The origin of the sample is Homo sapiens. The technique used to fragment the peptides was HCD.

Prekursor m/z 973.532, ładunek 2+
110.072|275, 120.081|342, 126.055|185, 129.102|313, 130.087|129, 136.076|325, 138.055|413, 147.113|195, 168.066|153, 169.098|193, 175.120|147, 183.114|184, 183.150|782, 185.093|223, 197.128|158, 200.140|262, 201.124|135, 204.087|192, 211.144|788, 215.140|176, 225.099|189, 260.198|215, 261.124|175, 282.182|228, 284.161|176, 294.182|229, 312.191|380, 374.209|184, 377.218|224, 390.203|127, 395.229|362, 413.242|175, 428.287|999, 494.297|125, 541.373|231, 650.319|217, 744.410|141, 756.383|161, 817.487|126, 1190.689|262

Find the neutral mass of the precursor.
The expression (m/z − 1.00728) × 2 evaluates to 1945.049 Da.

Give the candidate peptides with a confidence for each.
1. PLTTVEDPYLFELPALK (very strong)

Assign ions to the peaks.
mz,ion
147.113,y1
260.198,y2
428.287,y4
541.373,y5
817.487,y7
1190.689,y10
211.144,b2
312.191,b3
413.242,b4
756.383,b7
129.102,y1-H2O
130.087,y1-NH3
294.182,b3-H2O
395.229,b4-H2O
494.297,b5-H2O
183.150,a2
169.098,int(PA)
183.114,int(TV-H2O)
197.128,int(LT-H2O)
201.124,int(TV)
215.140,int(LT)
261.124,int(PY)
282.182,int(LPA)
374.209,int(PYL)
390.203,int(LFE)
650.319,int(PYLFE)
120.081,imm. F
136.076,imm. Y

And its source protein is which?
Leucine-rich repeat-containing protein 37B (LRRC37B, Q96QE4), residues 665 to 681.